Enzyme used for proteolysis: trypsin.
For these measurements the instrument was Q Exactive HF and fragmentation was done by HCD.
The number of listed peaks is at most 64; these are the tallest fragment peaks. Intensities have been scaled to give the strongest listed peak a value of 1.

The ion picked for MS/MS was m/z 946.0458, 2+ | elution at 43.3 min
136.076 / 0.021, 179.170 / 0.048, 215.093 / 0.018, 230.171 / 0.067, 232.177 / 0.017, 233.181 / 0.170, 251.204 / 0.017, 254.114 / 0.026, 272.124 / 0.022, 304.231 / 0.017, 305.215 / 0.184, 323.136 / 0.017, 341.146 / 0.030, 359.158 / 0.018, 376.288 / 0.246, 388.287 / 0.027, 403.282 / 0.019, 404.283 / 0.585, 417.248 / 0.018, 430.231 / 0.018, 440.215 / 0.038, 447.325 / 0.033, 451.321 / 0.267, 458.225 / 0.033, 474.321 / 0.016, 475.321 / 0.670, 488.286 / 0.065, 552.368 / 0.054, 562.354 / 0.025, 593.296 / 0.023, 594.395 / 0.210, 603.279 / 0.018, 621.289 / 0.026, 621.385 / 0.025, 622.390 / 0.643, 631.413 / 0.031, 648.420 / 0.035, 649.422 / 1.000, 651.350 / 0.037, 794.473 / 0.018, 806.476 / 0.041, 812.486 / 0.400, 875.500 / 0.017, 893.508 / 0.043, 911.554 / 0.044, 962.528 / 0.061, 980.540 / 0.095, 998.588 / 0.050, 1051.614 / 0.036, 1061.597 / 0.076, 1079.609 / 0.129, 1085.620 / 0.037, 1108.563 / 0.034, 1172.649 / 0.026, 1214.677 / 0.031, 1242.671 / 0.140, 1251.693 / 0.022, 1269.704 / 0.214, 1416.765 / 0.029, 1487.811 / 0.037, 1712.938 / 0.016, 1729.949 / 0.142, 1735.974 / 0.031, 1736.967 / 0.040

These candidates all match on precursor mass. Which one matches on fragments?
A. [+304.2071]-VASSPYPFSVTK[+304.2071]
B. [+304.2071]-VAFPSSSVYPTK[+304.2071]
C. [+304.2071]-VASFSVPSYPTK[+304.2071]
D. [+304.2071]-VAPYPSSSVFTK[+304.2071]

[+304.2071]-VAFPSSSVYPTK[+304.2071], listed as B.

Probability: 99%
Interpreted peaks:
  136.076 Y immonium
  254.114 internal PSS-H2O
  272.124 internal PSS
  305.215 intact tag
  359.158 internal PSSS
  376.288 a1
  404.283 b1
  447.325 a2
  451.321 y1
  458.225 internal PSSSV
  475.321 b2
  552.368 y2
  594.395 a3
  621.289 internal PSSSVY
  622.390 b3
  631.413 y3-H2O
  649.422 y3
  794.473 y4-H2O
  806.476 b5
  812.486 y4
  875.500 b6-H2O
  893.508 b6
  911.554 y5
  962.528 b7-H2O
  980.540 b7
  998.588 y6
  1051.614 a8
  1061.597 b8-H2O
  1079.609 b8
  1085.620 y7
  1172.649 y8
  1214.677 a9
  1242.671 b9
  1251.693 y9-H2O
  1269.704 y9
  1416.765 y10
  1487.811 y11